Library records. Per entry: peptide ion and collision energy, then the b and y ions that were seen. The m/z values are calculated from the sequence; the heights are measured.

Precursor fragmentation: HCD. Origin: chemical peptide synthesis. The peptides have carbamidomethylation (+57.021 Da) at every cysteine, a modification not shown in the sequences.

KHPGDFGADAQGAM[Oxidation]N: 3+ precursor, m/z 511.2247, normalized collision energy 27
133.061: 72 [y1] / 266.161: 14 [b2] / 268.135: 1 [b5^2] / 280.096: 35 [y2] / 341.669: 3 [b6^2] /
351.133: 3 [y3] / 370.180: 8 [b7^2] / 405.698: 19 [b8^2] / 408.155: 8 [y4] / 463.212: 20 [b9^2] /
498.730: 12 [b10^2] / 535.262: 5 [b5] / 536.213: 5 [y5] / 562.760: 19 [b11^2] / 591.270: 50 [b12^2] /
607.250: 3 [y6] / 626.789: 100 [b13^2] / 682.331: 5 [b6] / 700.307: 65 [b14^2] / 722.277: 2 [y7] /
739.352: 6 [b7] / 810.389: 5 [b8] / 925.416: 4 [b9] / 996.453: 2 [b10] / 1124.512: 3 [b11] /
1252.571: 1 [b13]

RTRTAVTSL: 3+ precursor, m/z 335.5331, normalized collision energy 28
132.102: 100 [y1] / 207.632: 5 [b3^2] / 219.134: 25 [y2] / 258.156: 11 [b2] / 293.675: 44 [b5^2] /
343.209: 54 [b6^2] / 393.733: 73 [b7^2] / 437.249: 88 [b8^2] / 786.458: 12 [b7]

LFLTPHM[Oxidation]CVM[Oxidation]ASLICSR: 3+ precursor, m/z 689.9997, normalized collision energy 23
175.119: 1 [y1] / 261.160: 50 [b2] / 268.136: 2 [y4^2] / 374.244: 11 [b3] / 422.182: 6 [y3] /
475.292: 11 [b4] / 477.231: 4 [y8^2] / 535.266: 15 [y4] / 558.272: 3 [b9^2] / 631.790: 9 [b10^2] /
648.350: 13 [y5] / 667.309: 8 [b11^2] / 735.382: 13 [y6] / 748.827: 21 [y12^2] / 797.354: 69 [y13^2] /
806.419: 12 [y7] / 847.878: 50 [y14^2] / 904.420: 100 [y15^2] / 953.454: 13 [y8] / 977.954: 13 [y16^2]

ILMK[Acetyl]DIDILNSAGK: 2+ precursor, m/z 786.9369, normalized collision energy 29
147.113: 14 [y1] / 204.134: 15 [y2] / 227.175: 69 [b2] / 275.171: 8 [y3] / 362.203: 21 [y4] /
476.246: 27 [y5] / 528.321: 16 [b4] / 589.330: 39 [y6] / 608.333: 16 [y11^2] / 643.348: 14 [b5] /
673.853: 38 [y12^2] / 702.414: 25 [y7] / 730.395: 14 [y13^2] / 817.441: 56 [y8] / 871.459: 13 [b7] /
930.525: 35 [y9] / 1045.552: 100 [y10] / 1215.658: 59 [y11] / 1346.698: 53 [y12]

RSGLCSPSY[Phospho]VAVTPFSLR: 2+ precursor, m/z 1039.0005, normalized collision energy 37
175.119: 72 [y1] / 244.140: 22 [b2] / 288.203: 13 [y2] / 301.162: 8 [b3] / 375.235: 15 [y3] /
414.246: 16 [b4] / 522.303: 4 [y4] / 544.715: 7 [b9^2] / 574.277: 25 [b5] / 594.249: 8 [b10^2] /
619.356: 100 [y5] / 629.768: 10 [b11^2] / 661.309: 39 [b6] / 720.404: 54 [y6] / 729.826: 7 [b13^2] /
819.472: 18 [y7] / 845.393: 8 [b8] / 890.509: 30 [y8] / 989.578: 14 [y9] / 1088.423: 12 [b9] /
1187.491: 12 [b10] / 1232.608: 8 [y10] / 1258.529: 19 [b11] / 1357.597: 27 [b12] / 1416.692: 31 [y12] /
1458.645: 8 [b13]

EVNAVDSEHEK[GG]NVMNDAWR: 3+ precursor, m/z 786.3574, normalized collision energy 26
175.119: 4 [y1] / 229.118: 13 [b2] / 343.161: 11 [b3] / 361.198: 1 [y2] / 414.198: 12 [b4] /
432.235: 9 [y3] / 513.267: 2 [b5] / 547.262: 4 [y4] / 624.301: 2 [y9^2] / 661.305: 14 [y5] /
757.352: 12 [y11^2] / 783.363: 2 [b13^2] / 792.346: 26 [y6] / 821.873: 4 [y12^2] / 848.883: 2 [b14^2] /
865.389: 19 [y13^2] / 891.414: 8 [y7] / 905.905: 3 [b15^2] / 922.903: 100 [y14^2] / 963.418: 6 [b16^2] /
972.437: 78 [y15^2] / 998.937: 2 [b17^2] / 1005.457: 11 [y8] / 1007.955: 39 [y16^2] / 1064.977: 87 [y17^2] /
1247.595: 5 [y9] / 1376.638: 3 [y10]

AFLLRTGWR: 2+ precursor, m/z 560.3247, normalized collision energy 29
175.119: 97 [y1] / 219.113: 100 [b2] / 332.197: 49 [b3] / 338.188: 8 [y5^2] / 361.198: 3 [y2] /
394.730: 9 [y6^2] / 418.220: 16 [y3] / 445.281: 5 [b4] / 451.272: 21 [y7^2] / 519.267: 67 [y4] /
524.806: 8 [y8^2] / 601.382: 26 [b5] / 675.369: 2 [y5] / 702.430: 3 [b6] / 759.451: 14 [b7] /
901.537: 7 [y7] / 945.531: 63 [b8]

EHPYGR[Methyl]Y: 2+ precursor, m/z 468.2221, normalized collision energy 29
267.109: 37 [b2] / 335.171: 8 [y5^2] / 377.685: 2 [b6^2] / 403.701: 5 [y6^2] / 409.219: 3 [y3] /
572.283: 5 [y4] / 669.336: 100 [y5]

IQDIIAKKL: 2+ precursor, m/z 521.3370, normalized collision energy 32
132.102: 8 [y1] / 242.150: 55 [b2] / 260.197: 42 [y2] / 343.252: 2 [y6^2] / 357.177: 67 [b3] /
388.292: 30 [y3] / 455.790: 34 [b8^2] / 459.329: 38 [y4] / 464.795: 32 [y8^2] / 470.261: 19 [b4] /
572.413: 36 [y5] / 583.345: 3 [b5] / 654.382: 1 [b6] / 685.497: 24 [y6] / 800.524: 100 [y7] /
910.572: 7 [b8] / 928.583: 35 [y8]

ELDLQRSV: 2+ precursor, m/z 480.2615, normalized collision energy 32
118.086: 7 [y1] / 205.118: 7 [y2] / 243.134: 5 [b2] / 301.685: 3 [y5^2] / 358.161: 4 [b3] /
361.219: 30 [y3] / 489.278: 78 [y4] / 602.362: 46 [y5] / 717.389: 100 [y6] / 830.473: 5 [y7]